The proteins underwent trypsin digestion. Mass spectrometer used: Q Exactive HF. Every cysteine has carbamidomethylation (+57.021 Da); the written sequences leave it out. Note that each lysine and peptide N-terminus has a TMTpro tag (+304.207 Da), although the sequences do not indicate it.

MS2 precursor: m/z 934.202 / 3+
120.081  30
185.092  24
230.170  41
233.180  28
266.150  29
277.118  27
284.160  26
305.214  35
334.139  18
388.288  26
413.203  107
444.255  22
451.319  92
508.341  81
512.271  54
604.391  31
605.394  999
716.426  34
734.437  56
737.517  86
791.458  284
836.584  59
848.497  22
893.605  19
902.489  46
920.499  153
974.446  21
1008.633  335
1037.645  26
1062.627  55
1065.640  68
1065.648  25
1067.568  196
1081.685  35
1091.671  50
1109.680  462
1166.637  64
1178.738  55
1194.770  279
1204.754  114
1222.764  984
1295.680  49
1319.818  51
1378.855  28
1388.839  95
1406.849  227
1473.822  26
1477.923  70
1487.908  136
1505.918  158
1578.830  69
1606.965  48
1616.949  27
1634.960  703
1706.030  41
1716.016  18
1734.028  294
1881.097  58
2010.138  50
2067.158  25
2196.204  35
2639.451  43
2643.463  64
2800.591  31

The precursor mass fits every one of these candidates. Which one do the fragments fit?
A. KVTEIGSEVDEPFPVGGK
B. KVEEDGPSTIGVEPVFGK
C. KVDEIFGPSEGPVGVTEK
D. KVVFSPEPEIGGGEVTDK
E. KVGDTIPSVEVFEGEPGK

Choice E (KVGDTIPSVEVFEGEPGK).

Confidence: confident, 99%
Fragment ions: 451.319 -> y1; 508.341 -> y2; 605.394 -> y3; 734.437 -> y4; 791.458 -> y5; 920.499 -> y6; 1067.568 -> y7; 1166.637 -> y8; 1295.680 -> y9; 1578.830 -> y12; 737.517 -> b1; 836.584 -> b2; 893.605 -> b3; 1008.633 -> b4; 1109.680 -> b5; 1222.764 -> b6; 1319.818 -> b7; 1406.849 -> b8; 1505.918 -> b9; 1634.960 -> b10; 1734.028 -> b11; 1881.097 -> b12; 2010.138 -> b13; 2067.158 -> b14; 2196.204 -> b15; 716.426 -> y4-H2O; 902.489 -> y6-H2O; 1091.671 -> b5-H2O; 1204.754 -> b6-H2O; 1388.839 -> b8-H2O; 1487.908 -> b9-H2O; 1616.949 -> b10-H2O; 1716.016 -> b11-H2O; 1081.685 -> a5; 1194.770 -> a6; 1378.855 -> a8; 1477.923 -> a9; 1606.965 -> a10; 1706.030 -> a11; 2800.591 -> parent; 185.092 -> internal PS; 266.150 -> internal PSV-H2O; 277.118 -> internal FE; 284.160 -> internal PSV; 334.139 -> internal FEG; 413.203 -> internal PSVE; 512.271 -> internal PSVEV; 120.081 -> imm. F; 305.214 -> tag ion